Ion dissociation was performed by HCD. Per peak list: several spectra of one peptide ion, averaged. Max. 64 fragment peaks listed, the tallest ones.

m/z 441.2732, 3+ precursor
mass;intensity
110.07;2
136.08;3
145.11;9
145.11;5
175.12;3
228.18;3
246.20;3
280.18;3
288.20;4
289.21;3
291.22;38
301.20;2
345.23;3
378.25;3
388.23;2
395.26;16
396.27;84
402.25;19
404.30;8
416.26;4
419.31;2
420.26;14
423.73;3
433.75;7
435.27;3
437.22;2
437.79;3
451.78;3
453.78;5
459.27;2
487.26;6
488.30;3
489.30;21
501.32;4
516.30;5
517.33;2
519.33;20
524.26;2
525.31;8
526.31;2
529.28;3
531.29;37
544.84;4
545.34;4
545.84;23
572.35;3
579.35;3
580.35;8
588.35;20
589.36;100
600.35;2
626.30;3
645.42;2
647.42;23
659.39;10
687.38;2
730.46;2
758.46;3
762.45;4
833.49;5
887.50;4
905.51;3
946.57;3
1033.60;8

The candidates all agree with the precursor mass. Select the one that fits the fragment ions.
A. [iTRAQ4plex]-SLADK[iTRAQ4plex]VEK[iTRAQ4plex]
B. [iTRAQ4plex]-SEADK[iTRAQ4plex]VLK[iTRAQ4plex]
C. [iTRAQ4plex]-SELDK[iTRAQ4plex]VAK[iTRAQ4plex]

[iTRAQ4plex]-SLADK[iTRAQ4plex]VEK[iTRAQ4plex], candidate A. b and y ions matched in the spectrum: 13 for A, 4 for B and 3 for C.

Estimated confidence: 99%
Identified fragments:
mz,ion
145.11,whole tag
291.22,y1
345.23,b2
388.23,DK[iTRAQ4plex] internal
396.27,y4++
402.25,b5++
416.26,b3
420.26,y2
435.27,precursor-H2O+++
451.78,b6++
453.78,y5++
459.27,ADK[iTRAQ4plex] internal
489.30,y6++
501.32,y3-H2O
516.30,b7++
519.33,y3
531.29,b4
545.84,y7++
572.35,LADK[iTRAQ4plex] internal